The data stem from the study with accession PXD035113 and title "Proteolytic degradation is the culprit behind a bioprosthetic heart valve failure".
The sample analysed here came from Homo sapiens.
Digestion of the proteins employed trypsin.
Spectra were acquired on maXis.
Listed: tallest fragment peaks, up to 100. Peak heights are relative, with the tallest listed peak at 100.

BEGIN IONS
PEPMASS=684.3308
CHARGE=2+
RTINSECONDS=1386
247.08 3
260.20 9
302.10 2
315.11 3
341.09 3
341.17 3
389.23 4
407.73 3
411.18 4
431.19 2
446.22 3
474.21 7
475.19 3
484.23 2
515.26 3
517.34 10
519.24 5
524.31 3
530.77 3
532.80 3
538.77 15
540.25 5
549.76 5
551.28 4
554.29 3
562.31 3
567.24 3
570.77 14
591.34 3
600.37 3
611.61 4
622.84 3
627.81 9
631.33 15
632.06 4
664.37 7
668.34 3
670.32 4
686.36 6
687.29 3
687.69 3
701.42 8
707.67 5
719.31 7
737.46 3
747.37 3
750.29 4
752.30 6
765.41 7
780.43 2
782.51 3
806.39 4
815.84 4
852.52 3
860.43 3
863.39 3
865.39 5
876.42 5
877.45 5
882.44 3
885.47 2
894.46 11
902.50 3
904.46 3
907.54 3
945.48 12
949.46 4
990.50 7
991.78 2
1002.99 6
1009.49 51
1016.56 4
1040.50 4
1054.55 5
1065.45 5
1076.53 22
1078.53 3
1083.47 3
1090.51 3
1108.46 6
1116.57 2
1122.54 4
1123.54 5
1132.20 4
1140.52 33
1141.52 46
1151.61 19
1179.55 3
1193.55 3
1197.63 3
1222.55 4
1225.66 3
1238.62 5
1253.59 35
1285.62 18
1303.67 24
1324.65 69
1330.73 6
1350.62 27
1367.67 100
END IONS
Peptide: (carb)-ALMDETM(ox)KELK
Assignment confidence: 0.80
Observed mass: 1366.647 Da
Peak assignments: y2 at 260.20 | y4 at 517.34 | y5 at 664.37 | y6 at 765.41 | y7 at 894.46 | y8 at 1009.49 | y9 at 1140.52 | y9++ at 570.77 | y10 at 1253.59 | b4 at 474.21 | b9 at 1108.46 | y6-CH4SO at 701.42 | y8-CH4SO at 945.48 | y9-CH4SO at 1076.53 | y9-H2O at 1122.54 | y9-CH4SO++ at 538.77 | b3-H2O at 341.17 | y9-H2O isotope at 1123.54 | y9 isotope at 1141.52